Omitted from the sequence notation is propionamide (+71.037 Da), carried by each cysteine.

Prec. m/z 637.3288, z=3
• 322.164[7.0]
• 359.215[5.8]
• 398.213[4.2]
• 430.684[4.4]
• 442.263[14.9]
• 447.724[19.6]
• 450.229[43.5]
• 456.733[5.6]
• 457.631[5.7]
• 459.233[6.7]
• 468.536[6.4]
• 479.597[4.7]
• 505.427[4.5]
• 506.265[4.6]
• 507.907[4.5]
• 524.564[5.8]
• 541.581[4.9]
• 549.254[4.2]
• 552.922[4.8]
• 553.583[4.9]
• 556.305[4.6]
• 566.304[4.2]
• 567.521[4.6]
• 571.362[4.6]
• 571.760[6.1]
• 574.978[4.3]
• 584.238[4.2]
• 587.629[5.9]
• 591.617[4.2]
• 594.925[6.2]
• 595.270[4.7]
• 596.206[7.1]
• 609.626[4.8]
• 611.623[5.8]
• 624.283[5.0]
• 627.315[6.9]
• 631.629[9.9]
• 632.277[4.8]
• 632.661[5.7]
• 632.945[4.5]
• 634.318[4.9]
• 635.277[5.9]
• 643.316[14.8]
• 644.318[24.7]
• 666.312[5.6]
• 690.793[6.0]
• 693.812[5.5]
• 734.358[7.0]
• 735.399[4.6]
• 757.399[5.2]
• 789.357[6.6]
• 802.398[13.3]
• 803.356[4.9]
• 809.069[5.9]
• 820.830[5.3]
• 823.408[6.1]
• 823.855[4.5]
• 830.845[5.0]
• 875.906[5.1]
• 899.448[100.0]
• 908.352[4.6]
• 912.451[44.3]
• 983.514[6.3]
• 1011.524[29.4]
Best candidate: RSSQPSPTAVPASDSPPTK (good, 90%)
Formula: C80H132N24O30
Calculated monoisotopic mass: 1908.9541 Da
Backbone bonds with an ion: 7 of 18
Neutral mass: 1908.965 Da
Assigned peaks:
mz,ion
322.164,b6^2
442.263,y4
447.724,b9-18^2
450.229,y9^2
456.733,b9^2
459.233,b4
506.265,b10^2
634.318,y13^2
643.316,b6
644.318,y6
802.398,y8
823.408,b8-18
899.448,y9
912.451,b9
1011.524,b10

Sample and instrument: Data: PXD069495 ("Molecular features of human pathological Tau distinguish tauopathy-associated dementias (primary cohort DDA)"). Species: Homo sapiens. Cortex homogenised, sarkosyl-insoluble fraction isolated by ultracentrifugation, FASP trypsin digestion with acrylamide alkylation, C18 desalting; nanoElute C18 90 min gradient on timsTOF Pro in DDA-PASEF mode. Sample details: material: cerebral cortex; clinical group: chronic traumatic encephalopathy; extract: sarkosyl-insoluble fraction. enzyme=trypsin. Acquisition instrument: timsTOF Pro.